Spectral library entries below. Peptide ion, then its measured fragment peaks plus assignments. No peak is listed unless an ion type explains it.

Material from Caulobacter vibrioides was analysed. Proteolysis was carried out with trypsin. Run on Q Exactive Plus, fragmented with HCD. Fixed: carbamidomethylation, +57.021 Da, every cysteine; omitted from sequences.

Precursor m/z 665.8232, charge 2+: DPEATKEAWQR
175.119 0.231 "y1", 185.092 0.072 "a2"
199.108 0.063 "int. PE-28", 213.087 0.079 "b2"
227.102 0.109 "int. PE", 298.141 0.071 "int. PEA"
324.121 0.074 "b3-18", 342.129 0.199 "b3"
413.168 0.104 "b4", 495.256 0.097 "y8^2"
559.781 0.231 "y9^2", 560.297 0.084 "y4"
608.310 1.000 "y10^2", 689.340 0.207 "y5"
817.421 0.115 "y6", 918.474 0.239 "y7"
989.513 0.332 "y8"
Match confidence: 99%